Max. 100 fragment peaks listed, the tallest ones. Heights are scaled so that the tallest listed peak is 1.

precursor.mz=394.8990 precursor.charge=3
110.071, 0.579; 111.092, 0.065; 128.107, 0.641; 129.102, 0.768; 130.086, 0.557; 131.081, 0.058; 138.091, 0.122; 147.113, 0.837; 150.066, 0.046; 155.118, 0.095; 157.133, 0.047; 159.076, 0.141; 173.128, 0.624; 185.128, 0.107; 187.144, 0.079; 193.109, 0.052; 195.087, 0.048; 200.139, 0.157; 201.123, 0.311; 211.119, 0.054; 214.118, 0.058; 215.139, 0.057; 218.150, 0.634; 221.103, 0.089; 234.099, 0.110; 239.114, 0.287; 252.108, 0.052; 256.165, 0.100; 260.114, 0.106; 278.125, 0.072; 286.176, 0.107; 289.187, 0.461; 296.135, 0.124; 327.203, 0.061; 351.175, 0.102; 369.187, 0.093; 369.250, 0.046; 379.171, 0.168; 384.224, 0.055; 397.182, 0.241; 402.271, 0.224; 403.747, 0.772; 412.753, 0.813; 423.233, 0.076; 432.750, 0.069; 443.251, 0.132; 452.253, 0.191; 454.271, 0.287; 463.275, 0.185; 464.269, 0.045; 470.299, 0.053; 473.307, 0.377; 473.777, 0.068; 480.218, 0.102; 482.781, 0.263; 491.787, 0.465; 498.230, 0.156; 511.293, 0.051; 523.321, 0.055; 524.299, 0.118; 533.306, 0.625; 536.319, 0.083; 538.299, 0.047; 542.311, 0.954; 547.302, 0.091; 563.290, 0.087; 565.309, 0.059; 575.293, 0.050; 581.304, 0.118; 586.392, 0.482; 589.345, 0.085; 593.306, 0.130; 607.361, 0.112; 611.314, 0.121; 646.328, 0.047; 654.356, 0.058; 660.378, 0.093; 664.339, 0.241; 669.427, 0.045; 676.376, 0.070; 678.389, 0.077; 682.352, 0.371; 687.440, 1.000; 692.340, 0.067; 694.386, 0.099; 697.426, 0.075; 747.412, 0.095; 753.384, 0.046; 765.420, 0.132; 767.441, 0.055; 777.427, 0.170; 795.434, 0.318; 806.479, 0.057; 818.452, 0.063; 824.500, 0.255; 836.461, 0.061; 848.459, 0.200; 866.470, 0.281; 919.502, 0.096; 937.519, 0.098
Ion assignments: 110.07 [immonium H] | 129.10 [y(1)-H2O] | 130.09 [y(1)-NH3] | 131.08 [internal TG-CO] | 147.11 [y(1)] | 157.13 [internal LA-CO] | 159.08 [internal TG] | 173.13 [a(2)] | 185.13 [internal LA] | 187.14 [internal TL-CO] | 200.14 [y(2)-H2O] | 201.12 [b(2)] | 211.12 [internal TH-CO] | 215.14 [internal TL] | 218.15 [y(2)] | 221.10 [internal TH-H2O] | 239.11 [internal TH] | 256.17 [internal ALA] | 278.13 [internal GTH-H2O] | 286.18 [internal TLA] | 289.19 [y(3)] | 296.14 [internal GTH] | 327.20 [internal ALAA] | 369.25 [internal LALA] | 397.18 [internal TGTH] | 402.27 [y(4)] | 403.75 [y(8)-H2O(2+)] | 412.75 [y(8)(2+)] | 423.23 [internal HTLA] | 454.27 [y(9)-H2O(2+)] | 463.28 [y(9)(2+)] | 473.31 [y(5)] | 482.78 [y(10)-H2O(2+)] | 491.79 [y(10)(2+)] | 533.31 [y(11)-H2O(2+)] | 542.31 [y(11)(2+)] | 586.39 [y(6)] | 669.43 [y(7)-H2O] | 687.44 [y(7)] | 824.50 [y(8)]
ID: VTGTHTLALAAK
Estimated confidence: very strong, 99%
Formula: C52H91N15O16; Theoretical neutral mass: 1181.6768 Da; Error: -1.4 ppm; Explained intensity: 67%; Backbone bonds with an ion: 11 of 11; Protein match: Translation initiation factor eIF2B subunit beta (EIF2B2, P49770); Location: 248-259; Organism: Homo sapiens

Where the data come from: Sample organism: Homo sapiens. Fragmented using HCD.